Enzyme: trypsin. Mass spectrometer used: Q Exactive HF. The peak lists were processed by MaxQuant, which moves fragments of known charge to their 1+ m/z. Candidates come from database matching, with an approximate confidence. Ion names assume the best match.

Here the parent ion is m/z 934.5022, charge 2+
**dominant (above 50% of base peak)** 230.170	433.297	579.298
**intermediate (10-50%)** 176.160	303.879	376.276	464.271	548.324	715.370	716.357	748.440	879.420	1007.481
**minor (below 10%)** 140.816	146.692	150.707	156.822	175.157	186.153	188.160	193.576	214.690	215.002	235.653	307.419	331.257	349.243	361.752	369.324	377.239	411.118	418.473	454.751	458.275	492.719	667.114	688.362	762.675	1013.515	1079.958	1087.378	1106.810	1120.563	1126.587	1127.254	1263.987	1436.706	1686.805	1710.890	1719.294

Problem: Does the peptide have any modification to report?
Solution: Yes, the peptide carries a TMT 6/10/11-plex tag on the N-terminus and a TMT 6/10/11-plex tag on K12.

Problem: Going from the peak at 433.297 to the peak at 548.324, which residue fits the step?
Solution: Observed 115.027, residue mass 115.027, matched to aspartate (D).

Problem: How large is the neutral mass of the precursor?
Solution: Neutral mass = 2 × (m/z − 1.00728) = 1866.990 Da.

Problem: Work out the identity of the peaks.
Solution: y(1) at 376.276; y(2) at 433.297; y(3) at 548.324; y(5) at 748.440; b(1) at 377.239; b(2) at 464.271; b(3) at 579.298; b(4) at 716.357; b(5) at 879.420; b(6) at 1007.481; b(7) at 1120.563; a(1) at 349.243; a(4) at 688.362; cleaved tag at 230.170

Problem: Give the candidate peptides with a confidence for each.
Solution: (+229.16)-FSDHYQLSIDGK(+229.16)
Estimated probability: 0.99